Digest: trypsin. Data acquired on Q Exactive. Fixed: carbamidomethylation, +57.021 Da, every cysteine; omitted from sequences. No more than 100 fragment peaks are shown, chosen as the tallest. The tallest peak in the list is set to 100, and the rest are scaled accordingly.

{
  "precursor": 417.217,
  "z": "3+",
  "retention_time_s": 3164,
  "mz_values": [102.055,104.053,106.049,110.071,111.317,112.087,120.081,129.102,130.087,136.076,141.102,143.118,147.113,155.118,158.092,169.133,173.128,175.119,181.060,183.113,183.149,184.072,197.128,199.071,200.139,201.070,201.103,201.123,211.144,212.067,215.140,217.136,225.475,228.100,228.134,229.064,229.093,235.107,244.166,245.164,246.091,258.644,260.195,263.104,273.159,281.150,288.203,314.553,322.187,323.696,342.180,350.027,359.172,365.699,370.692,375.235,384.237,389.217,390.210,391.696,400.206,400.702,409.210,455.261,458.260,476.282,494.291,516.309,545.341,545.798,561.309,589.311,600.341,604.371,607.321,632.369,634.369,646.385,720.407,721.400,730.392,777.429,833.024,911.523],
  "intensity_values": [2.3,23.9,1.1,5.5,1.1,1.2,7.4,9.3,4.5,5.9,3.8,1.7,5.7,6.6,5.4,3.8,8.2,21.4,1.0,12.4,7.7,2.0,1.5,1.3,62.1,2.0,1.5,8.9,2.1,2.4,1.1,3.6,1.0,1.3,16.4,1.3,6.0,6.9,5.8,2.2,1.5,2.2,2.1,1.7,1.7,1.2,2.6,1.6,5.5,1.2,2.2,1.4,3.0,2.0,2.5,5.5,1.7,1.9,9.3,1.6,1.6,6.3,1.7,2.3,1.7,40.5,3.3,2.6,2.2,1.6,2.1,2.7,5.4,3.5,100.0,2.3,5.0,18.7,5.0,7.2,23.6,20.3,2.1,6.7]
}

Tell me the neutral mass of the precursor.
1248.629 Da, from (m/z − 1.00728) × 3.

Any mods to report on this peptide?
No reportable modification.

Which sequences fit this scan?
MNNLMTELKR (very likely)

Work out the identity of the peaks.
175.12 y1, 545.34 y4, 646.39 y5, 323.70 y5 2+, 777.43 y6, 389.22 y6 2+, 246.09 b2, 158.09 y1-NH3, 200.14 y3-NH3 2+, 229.06 b2-NH3, 342.18 internal NNL, 359.17 internal NLM, 102.06 immonium E, 104.05 immonium M, 112.09 immonium R-NH3

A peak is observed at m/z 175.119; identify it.
At m/z 175.119 the ion is y1, which denotes the last residue (R), charge 1+.

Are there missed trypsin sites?
1, located after K9.

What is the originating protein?
Male fertility factor kl5 (kl-5, Q5LJN5), residues 4335 to 4344.